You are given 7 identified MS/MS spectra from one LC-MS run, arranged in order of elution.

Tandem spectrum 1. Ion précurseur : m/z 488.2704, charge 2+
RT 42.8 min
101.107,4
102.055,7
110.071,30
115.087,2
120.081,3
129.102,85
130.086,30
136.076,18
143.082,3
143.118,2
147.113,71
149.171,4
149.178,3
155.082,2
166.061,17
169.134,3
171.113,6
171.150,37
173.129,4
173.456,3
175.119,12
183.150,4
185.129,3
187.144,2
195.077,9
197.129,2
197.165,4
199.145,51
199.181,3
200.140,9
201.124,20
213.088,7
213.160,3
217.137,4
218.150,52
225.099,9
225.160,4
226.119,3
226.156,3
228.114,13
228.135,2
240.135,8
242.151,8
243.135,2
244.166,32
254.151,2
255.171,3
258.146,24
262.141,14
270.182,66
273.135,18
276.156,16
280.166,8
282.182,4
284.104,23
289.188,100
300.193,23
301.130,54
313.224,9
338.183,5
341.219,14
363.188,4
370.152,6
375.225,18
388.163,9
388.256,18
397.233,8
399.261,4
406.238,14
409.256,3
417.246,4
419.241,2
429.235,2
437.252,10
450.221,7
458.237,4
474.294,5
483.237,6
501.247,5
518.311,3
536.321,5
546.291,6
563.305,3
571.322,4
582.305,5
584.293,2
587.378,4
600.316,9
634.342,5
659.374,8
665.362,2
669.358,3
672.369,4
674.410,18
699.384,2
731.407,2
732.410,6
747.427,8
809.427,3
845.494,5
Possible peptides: {"YHSLVVEK selected as M+1": "99%"}
Theoretical neutral mass: 973.5233 Da
Source protein: Glutamine amidotransferase, class I (trpG, D5RFM3)
Precursor neutral mass: 974.526 Da (M+1 peak)
Labelled peaks: 101.11: K immonium | 102.06: E immonium | 110.07: H immonium | 129.10: y1-H2O | 130.09: y1-NH3 | 136.08: Y immonium | 147.11: y1 | 258.15: y2-H2O | 273.14: a2 | 276.16: y2 | 282.18: internal SLV-H2O | 300.19: internal SLV | 301.13: b2 | 338.18: internal HSL | 370.15: b3-H2O | 375.23: y3 | 388.16: b3 | 397.23: y7-H2O++ | 399.26: internal SLVV | 406.24: y7++ | 437.25: internal HSLV | 474.29: y4 | 483.24: b4-H2O | 501.25: b4 | 582.31: b5-H2O | 587.38: y5 | 600.32: b5 | 674.41: y6 | 699.38: b6

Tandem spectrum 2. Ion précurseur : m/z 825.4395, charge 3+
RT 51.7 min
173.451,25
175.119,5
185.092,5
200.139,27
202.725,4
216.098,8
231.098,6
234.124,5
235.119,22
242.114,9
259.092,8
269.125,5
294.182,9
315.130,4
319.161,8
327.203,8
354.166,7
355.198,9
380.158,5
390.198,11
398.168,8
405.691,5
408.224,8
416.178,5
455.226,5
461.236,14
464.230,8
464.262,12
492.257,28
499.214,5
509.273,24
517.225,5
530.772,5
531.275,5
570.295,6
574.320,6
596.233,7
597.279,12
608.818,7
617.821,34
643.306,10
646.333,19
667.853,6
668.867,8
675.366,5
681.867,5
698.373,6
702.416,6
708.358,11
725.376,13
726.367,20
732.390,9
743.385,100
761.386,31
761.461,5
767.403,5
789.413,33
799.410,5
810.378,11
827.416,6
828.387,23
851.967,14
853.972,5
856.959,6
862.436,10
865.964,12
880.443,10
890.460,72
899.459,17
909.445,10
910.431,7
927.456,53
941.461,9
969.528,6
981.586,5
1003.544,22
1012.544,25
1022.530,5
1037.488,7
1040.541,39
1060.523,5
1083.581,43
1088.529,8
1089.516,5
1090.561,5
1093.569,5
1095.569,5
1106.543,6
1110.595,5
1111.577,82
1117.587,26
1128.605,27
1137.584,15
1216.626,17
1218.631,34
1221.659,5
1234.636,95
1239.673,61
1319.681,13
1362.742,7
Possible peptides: {"EEVERGQVLAKPGSIHPHTNFK selected as M+1": "99%"}
Theoretical neutral mass: 2472.2874 Da
Source protein: Elongation factor Tu (tuf, Q8R603)
Precursor neutral mass: 2473.297 Da (M+1 peak)
Labelled peaks: 200.14: internal AK | 216.10: internal TN | 231.10: a2 | 235.12: internal HP | 242.11: internal PGS | 259.09: b2 | 294.18: y2 | 355.20: internal PGSI | 405.69: b7-H2O++ | 408.22: y3 | 455.23: b8-H2O++ | 464.23: b8++ | 492.26: internal PGSIH | 509.27: y4 | 597.28: internal PHTNF | 608.82: y11-H2O++ | 617.82: y11++ | 643.31: b5 | 646.33: y5 | 668.87: b12++ | 681.87: y12++ | 725.38: y6-H2O | 743.39: y6 | 810.38: b7-H2O | 828.39: b7 | 856.96: b16-H2O++ | 862.44: y7-H2O | 865.96: b16++ | 880.44: y7 | 899.46: a8 | 909.45: b8-H2O | 910.43: b8-NH3 | 927.46: b8 | 1012.54: a9 | 1022.53: b9-H2O | 1040.54: b9 | 1083.58: a10 | 1090.56: b20++ | 1093.57: b10-H2O | 1111.58: b10 | 1137.58: y10 | 1216.63: y11-H2O | 1221.66: b11-H2O | 1234.64: y11 | 1239.67: b11 | 1362.74: y12

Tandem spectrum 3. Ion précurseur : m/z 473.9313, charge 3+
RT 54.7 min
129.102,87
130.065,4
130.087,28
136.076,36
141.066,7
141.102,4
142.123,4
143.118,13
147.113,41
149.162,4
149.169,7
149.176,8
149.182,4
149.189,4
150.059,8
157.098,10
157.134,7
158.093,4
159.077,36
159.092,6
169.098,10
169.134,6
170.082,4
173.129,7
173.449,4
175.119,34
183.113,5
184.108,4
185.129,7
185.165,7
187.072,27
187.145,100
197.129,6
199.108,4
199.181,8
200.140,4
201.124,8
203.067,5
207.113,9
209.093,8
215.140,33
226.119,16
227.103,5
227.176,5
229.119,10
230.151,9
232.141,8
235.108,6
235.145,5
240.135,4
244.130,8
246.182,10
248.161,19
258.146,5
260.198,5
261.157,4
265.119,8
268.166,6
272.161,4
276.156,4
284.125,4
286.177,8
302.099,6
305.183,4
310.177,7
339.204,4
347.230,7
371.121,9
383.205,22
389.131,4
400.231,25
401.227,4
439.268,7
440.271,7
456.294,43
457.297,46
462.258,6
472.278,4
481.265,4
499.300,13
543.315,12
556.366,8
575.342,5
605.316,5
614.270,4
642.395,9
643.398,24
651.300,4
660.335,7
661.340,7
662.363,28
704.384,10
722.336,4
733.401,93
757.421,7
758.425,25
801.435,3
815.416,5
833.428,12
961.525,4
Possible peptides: {"DKLTKEELDSIK selected as M+1": "90%"}
Theoretical neutral mass: 1417.7664 Da
Source protein: Lipoprotein (HMPREF0397_0201, D5RAG6)
Precursor neutral mass: 1418.772 Da (M+1 peak)
Labelled peaks: 129.10: y1-H2O | 130.09: y1-NH3 | 147.11: y1 | 226.12: b2-H2O | 227.10: b2-NH3 | 244.13: b2 | 260.20: y2 | 339.20: b3-H2O | 347.23: y3 | 462.26: y4 | 481.27: y8++ | 575.34: y5 | 704.38: y6 | 815.42: y7-H2O | 833.43: y7 | 961.53: y8

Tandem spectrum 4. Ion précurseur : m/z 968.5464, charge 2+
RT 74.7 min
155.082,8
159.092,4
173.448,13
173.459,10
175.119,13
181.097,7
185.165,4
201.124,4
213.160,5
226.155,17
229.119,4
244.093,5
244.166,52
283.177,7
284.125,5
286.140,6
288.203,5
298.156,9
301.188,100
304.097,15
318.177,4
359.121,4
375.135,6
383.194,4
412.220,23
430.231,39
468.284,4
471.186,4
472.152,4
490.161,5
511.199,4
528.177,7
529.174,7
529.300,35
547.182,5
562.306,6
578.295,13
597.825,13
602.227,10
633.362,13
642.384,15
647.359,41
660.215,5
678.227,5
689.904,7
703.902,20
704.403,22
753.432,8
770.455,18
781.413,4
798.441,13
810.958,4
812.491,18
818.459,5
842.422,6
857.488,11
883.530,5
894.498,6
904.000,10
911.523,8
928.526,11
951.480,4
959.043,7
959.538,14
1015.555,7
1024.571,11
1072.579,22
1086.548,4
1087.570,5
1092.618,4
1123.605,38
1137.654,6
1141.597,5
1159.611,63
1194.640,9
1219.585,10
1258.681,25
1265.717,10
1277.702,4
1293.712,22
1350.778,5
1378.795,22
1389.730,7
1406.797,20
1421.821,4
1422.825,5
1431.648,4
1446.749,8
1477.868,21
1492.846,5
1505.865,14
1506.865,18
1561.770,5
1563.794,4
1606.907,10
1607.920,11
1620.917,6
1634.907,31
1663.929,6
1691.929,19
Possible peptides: {"KWQAAGRLPDAVIVEGPK selected as M+1": "99%"}
Theoretical neutral mass: 1934.0738 Da
Source protein: Oxidoreductase, 2-nitropropane dioxygenase family protein (HMPREF0397_0307, D5RAS2)
Precursor neutral mass: 1935.078 Da (M+1 peak)
Labelled peaks: 155.08: internal GP | 159.09: W immonium | 185.17: internal VI-CO | 201.12: internal VE-CO | 213.16: internal VI | 226.16: y2-H2O | 229.12: internal VE | 244.17: y2 | 283.18: y3-H2O | 284.13: internal PDA | 286.14: internal DAV | 298.16: b2-NH3 | 301.19: y3 | 383.19: internal PDAV | 412.22: y4-H2O | 430.23: y4 | 529.30: y5 | 562.31: b10++ | 597.83: b11++ | 642.38: y6 | 647.36: b12++ | 703.90: b13++ | 704.40: b13++ isotope | 753.43: b14++ | 781.41: b7-NH3 | 798.44: b7 | 810.96: y16++ | 812.49: y8 | 883.53: a8 | 894.50: b8-NH3 | 904.00: y17++ | 911.52: b8 | 959.04: precursor-H2O++ | 959.54: precursor-NH3++ | 1024.57: y10 | 1123.61: b10 | 1137.65: y11 | 1194.64: b11 | 1265.72: a12 | 1293.71: b12 | 1350.78: y13 | 1378.80: a13 | 1406.80: b13 | 1421.82: y14 | 1422.83: y14 isotope | 1477.87: a14 | 1492.85: y15 | 1505.87: b14 | 1506.87: b14 isotope | 1606.91: a15 | 1607.92: a15 isotope | 1620.92: y16 | 1634.91: b15 | 1663.93: a16 | 1691.93: b16

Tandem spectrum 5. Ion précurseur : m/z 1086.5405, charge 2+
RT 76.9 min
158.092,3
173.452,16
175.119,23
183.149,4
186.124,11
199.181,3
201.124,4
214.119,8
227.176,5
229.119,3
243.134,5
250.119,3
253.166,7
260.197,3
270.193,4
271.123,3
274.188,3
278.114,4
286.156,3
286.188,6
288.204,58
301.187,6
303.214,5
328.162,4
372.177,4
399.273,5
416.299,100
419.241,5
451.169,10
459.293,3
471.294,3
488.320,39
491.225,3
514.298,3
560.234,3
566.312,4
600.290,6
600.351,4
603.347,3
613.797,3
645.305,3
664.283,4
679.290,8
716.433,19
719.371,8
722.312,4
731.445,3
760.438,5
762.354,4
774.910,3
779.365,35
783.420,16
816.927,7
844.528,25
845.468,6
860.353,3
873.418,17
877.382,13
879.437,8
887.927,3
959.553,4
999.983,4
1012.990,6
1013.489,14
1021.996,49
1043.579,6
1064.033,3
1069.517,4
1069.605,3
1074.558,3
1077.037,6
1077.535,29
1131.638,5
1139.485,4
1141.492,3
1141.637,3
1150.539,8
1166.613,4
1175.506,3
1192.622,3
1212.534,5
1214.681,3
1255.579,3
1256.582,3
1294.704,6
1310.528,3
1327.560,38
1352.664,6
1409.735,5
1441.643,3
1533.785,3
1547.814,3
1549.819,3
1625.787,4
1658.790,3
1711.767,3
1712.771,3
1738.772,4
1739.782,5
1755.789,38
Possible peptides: {"NVNYDRDYTADIVTDIRK selected as M+1": "99%"}
Theoretical neutral mass: 2170.0655 Da
Source protein: Proline--tRNA ligase (proS, Q8RIE2)
Precursor neutral mass: 2171.066 Da (M+1 peak)
Labelled peaks: 186.12: a2 | 201.12: internal VT | 214.12: b2 | 229.12: internal DI | 250.12: internal NY-CO | 270.19: internal IR | 278.11: internal NY | 286.19: y2-NH3 | 303.21: y2 | 328.16: b3 | 399.27: y3-NH3 | 416.30: y3 | 491.23: b4 | 514.30: y4-NH3 | 664.28: b11++ | 731.45: y6 | 762.35: b6 | 774.91: y13-NH3++ | 783.42: y13++ | 844.53: y7 | 860.35: b7-NH3 | 877.38: b7 | 959.55: y8 | 1012.99: b17++ | 1013.49: b17++ isotope | 1077.04: precursor-H2O++ | 1077.54: precursor-NH3++ | 1131.64: y10 | 1141.49: b9 | 1212.53: b10 | 1294.70: y11 | 1310.53: b11-NH3 | 1327.56: b11 | 1409.74: y12 | 1547.81: y13-H2O | 1738.77: b15-NH3 | 1739.78: b15-NH3 isotope | 1755.79: b15

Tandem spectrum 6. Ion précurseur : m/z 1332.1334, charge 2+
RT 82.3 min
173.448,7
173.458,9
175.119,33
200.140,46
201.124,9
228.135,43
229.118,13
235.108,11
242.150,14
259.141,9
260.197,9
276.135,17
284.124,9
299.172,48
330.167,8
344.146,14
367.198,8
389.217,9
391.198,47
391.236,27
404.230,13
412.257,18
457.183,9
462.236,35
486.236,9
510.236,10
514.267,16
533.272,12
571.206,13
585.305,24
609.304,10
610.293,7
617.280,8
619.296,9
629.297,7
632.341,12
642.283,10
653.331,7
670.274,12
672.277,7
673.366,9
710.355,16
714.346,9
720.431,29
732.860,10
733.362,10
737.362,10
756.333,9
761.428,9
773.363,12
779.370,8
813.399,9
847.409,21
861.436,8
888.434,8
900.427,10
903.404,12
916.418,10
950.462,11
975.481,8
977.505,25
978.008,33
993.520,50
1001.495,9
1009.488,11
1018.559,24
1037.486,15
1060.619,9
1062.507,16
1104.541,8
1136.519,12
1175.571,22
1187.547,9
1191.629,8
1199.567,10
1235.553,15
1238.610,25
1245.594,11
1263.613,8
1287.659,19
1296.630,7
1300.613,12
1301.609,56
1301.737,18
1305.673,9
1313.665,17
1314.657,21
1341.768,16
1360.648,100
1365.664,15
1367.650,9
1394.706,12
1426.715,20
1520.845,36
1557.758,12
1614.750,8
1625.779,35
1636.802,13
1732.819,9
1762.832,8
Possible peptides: {"NIYAFQYHPEVTHSQHGFDMLK selected as M+1": "99%"}
Theoretical neutral mass: 2661.2434 Da
Source protein: GMP synthase [glutamine-hydrolyzing] (guaA, Q8RDR4)
Precursor neutral mass: 2662.252 Da (M+1 peak)
Labelled peaks: 200.14: a2 | 228.14: b2 | 260.20: y2 | 330.17: internal EVT | 391.20: b3 | 391.24: y3 | 457.18: internal HGFD | 462.24: b4 | 510.24: internal YAFQ | 609.30: b5 | 653.33: y5 | 710.36: y6 | 737.36: b6 | 813.40: y14++ | 847.41: y7 | 900.43: b7 | 975.48: y8 | 1009.49: a8 | 1037.49: b8 | 1062.51: y9 | 1136.52: b19++ | 1199.57: y10 | 1300.61: y11 | 1301.61: y11 isotope | 1625.78: y14 | 1762.83: y15

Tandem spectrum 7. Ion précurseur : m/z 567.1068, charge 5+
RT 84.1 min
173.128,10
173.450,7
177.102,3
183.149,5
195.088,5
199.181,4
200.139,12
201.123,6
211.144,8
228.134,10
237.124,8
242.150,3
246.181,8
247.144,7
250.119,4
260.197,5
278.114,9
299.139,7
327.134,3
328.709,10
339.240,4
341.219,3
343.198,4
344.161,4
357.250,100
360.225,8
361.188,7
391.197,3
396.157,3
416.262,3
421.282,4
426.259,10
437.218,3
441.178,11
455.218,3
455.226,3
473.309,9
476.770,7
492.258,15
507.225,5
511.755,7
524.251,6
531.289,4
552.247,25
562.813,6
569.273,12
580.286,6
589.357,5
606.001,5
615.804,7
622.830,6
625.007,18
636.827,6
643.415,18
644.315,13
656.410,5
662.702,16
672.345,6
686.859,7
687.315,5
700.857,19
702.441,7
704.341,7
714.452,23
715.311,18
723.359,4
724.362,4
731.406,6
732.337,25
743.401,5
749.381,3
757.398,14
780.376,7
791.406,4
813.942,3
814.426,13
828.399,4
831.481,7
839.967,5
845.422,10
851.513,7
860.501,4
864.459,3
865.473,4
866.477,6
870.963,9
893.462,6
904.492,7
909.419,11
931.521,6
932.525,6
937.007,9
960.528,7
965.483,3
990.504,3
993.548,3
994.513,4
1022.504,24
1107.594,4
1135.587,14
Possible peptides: {"KYYNYLIGHNSRLDELHAGILNVK selected as M+1": "99%"}
Theoretical neutral mass: 2829.4926 Da
Source protein: DegT/DnrJ/EryC1/StrS aminotransferase family protein (degT, D5RFH1)
Precursor neutral mass: 2830.498 Da (M+1 peak)
Labelled peaks: 242.15: internal AGI | 246.18: y2 | 341.22: internal ILN | 343.20: y3-NH3 | 360.23: y3 | 391.20: internal NYL | 426.26: y8++ | 437.22: b3-H2O | 441.18: internal YYN | 455.23: b3 | 473.31: y4 | 552.25: b4-NH3 | 569.27: b4 | 606.00: y16+++ | 625.01: y17+++ | 643.42: y6 | 662.70: y18+++ | 704.34: a5 | 714.45: y7 | 715.31: b5-NH3 | 732.34: b5 | 828.40: b6-NH3 | 839.97: y15++ | 845.42: b6 | 851.51: y8 | 937.01: y17++ | 990.50: b16++ | 993.55: y18++

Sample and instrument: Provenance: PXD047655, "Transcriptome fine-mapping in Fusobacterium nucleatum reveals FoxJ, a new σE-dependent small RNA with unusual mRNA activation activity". The sample material stems from Fusobacterium nucleatum subsp. nucleatum ATCC 23726. Experimental condition: strain: ATCC 23726; material: cells; genome: NZ_CP028109.1. The digesting enzyme was trypsin. Recorded with HCD fragmentation (instrument: Orbitrap Fusion).